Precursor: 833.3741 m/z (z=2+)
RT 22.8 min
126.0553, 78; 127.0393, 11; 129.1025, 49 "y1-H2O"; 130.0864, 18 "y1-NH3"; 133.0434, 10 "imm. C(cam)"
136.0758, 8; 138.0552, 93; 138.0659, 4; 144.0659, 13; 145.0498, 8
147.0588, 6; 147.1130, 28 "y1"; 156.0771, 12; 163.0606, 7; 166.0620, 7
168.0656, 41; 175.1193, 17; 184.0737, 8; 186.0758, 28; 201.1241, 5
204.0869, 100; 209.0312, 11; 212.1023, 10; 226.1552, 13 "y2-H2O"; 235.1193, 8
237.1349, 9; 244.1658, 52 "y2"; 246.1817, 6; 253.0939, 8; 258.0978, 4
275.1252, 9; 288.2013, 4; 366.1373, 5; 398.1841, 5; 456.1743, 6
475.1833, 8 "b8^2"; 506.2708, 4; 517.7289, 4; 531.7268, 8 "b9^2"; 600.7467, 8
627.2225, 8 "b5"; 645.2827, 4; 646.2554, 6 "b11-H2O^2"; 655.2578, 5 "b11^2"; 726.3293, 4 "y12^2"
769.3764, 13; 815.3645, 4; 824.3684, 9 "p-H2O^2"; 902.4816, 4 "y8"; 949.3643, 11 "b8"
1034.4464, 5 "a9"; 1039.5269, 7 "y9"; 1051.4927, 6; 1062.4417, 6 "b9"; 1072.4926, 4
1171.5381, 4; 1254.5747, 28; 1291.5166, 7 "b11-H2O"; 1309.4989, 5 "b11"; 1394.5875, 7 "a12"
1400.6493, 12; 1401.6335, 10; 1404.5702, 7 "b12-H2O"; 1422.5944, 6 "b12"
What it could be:
1. DVC[+57.0215]HDHGQIC[+57.0215]SLPK: secure
Chemical formula: C68H108N22O23S2
Precursor mass error: -3.8 ppm
Bond coverage: 8 of 13
Measured neutral mass: 1664.734 Da
Termini: one end was not made by the enzyme
Stretches of unproven order: D1-V2, C3-D5, G7-Q8, C10-S11

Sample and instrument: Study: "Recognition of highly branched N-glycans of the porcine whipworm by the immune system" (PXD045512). The specimen is from Trichuris suis. SDS-PAGE band excised, reduced, alkylated, in-gel trypsin digestion; nano-LC on Acclaim PepMap C18 (25 cm) with acetonitrile/formic acid gradient; Q Exactive HF Orbitrap, positive mode, top-10 HCD data-dependent acquisition. Digestion was done with trypsin.